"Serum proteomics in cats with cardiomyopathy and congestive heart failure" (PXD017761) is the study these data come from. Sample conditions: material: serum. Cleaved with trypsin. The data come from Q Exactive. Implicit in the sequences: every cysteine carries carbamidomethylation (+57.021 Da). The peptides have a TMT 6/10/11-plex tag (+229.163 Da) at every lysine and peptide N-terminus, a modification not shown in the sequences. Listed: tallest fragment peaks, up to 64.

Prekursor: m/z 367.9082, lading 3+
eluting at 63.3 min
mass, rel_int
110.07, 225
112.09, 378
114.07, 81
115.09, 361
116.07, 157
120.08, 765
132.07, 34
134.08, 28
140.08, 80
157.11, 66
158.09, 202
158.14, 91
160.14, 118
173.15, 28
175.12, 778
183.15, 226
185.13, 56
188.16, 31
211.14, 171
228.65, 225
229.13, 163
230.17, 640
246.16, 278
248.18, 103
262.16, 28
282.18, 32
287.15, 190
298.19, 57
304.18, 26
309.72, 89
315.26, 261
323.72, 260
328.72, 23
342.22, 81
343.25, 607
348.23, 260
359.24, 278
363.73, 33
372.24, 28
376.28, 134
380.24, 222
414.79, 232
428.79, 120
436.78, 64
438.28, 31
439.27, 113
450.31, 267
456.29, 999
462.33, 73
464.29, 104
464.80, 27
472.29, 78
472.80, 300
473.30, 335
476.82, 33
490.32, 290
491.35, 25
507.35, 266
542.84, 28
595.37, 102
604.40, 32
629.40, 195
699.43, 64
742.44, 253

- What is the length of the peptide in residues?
  7 residues long.

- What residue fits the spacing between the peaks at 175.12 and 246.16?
  A residue mass of 71.04, that of alanine (A), matches the observed gap of 71.04.

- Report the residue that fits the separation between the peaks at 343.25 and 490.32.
  A difference of 147.07 is observed; it matches phenylalanine (F), residue mass 147.07.

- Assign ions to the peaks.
  112.09 -> R-17 immonium | 120.08 -> F immonium | 157.11 -> y1-18 | 158.09 -> y1-17 | 175.12 -> y1 | 183.15 -> int. PL-28 | 185.13 -> int. LA | 211.14 -> int. PL | 228.65 -> y4^2+ | 229.13 -> y2-17 | 230.17 -> cleaved tag | 246.16 -> y2 | 282.18 -> int. PLA | 298.19 -> y5-17^2+ | 304.18 -> int. FR | 315.26 -> a1 | 323.72 -> b3^2+ | 342.22 -> y3-17 | 343.25 -> b1 | 359.24 -> y3 | 363.73 -> b4-17^2+ | 372.24 -> b4^2+ | 380.24 -> y6^2+ | 428.79 -> b5^2+ | 438.28 -> y4-18 | 439.27 -> y4-17 | 456.29 -> y4 | 462.33 -> a2 | 490.32 -> b2 | 595.37 -> y5-17 | 629.40 -> b3-17 | 742.44 -> y6-17

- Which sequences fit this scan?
  LFRPLAR
Confidence: 99%